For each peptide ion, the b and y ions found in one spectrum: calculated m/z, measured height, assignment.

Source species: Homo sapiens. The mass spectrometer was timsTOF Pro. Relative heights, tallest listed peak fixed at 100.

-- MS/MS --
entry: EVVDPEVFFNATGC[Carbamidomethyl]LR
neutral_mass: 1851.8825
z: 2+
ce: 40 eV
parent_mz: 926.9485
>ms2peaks
[606.3028, 71] (y5)
[677.3399, 74] (y6)
[768.3774, 100] (b7)
[791.3829, 55] (y7)
[938.4512, 71] (y8)
[1085.5197, 82] (y9)
[1176.5571, 48] (b10)

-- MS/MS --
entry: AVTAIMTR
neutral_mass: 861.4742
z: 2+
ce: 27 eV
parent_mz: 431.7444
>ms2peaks
[272.1605, 24] (b3)
[276.1666, 19] (y2)
[407.2071, 57] (y3)
[520.2912, 25] (y4)
[591.3283, 38] (y5)
[692.3760, 100] (y6)
[791.4444, 10] (y7)

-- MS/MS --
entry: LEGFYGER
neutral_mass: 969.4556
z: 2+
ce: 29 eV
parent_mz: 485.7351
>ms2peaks
[243.1339, 21] (b2)
[361.1830, 33] (y3)
[524.2463, 86] (y4)
[671.3148, 15] (y5)
[728.3362, 100] (y6)
[857.3788, 27] (y7)

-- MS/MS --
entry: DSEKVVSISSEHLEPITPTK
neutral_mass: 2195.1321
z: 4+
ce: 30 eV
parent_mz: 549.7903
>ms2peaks
[248.1605, 42] (y2)
[345.2133, 46] (y3)
[446.2609, 41] (y4)
[460.2038, 46] (b4)
[518.2953, 100] (y9^2)
[559.2722, 53] (b5)
[626.3326, 67] (y11^2)
[656.3978, 52] (y6)
[658.3406, 39] (b6)
[669.8486, 48] (y12^2)
[726.3907, 37] (y13^2)
[745.3727, 57] (b7)
[769.9067, 50] (y14^2)
[770.8781, 51] (b14^2)
[785.4404, 46] (y7)
[858.4567, 41] (b8)
[898.5244, 46] (y8)
[1035.5834, 23] (y9)